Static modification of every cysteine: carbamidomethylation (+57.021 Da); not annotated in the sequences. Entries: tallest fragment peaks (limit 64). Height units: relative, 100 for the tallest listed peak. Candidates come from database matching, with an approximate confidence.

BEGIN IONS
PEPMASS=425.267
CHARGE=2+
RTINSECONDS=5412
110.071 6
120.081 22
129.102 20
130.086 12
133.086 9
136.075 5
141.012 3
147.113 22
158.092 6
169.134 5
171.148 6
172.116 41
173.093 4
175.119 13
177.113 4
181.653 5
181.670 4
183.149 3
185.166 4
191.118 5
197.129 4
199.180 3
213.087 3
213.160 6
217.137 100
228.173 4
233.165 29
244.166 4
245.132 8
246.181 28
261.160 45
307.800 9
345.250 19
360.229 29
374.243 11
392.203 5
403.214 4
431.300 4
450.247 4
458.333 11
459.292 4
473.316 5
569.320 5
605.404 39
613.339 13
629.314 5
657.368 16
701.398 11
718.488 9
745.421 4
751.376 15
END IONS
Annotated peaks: imm F (120.081), y1-H2O (129.102), y1-NH3 (130.086), y1 (147.113), int IV-CO (185.166), int IV (213.160), a2 (217.137), y2-H2O (228.173), int IF-CO (233.165), b2 (245.132), y2 (246.181), int IF (261.160), y3 (345.250), int FIV (360.229), int IFI (374.243), b3 (392.203), y4 (458.333), int IFIV (473.316), y5 (605.404), y6 (718.488)
Ranking:
  MIFIVVK (prob. 99%)
Mods: none
Chemical formula: C42H72N8O8S
Cleavages seen: 6 of 6
Source protein: Conserved protein (Rv1117, O06569)
Position in protein: 1-7
Species: Mycobacterium tuberculosis
Order not shown by the fragments: none

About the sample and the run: The sample is from Mycobacterium tuberculosis H37Rv. Proteins were cut into peptides with trypsin. The mass spectrometer was Orbitrap Eclipse.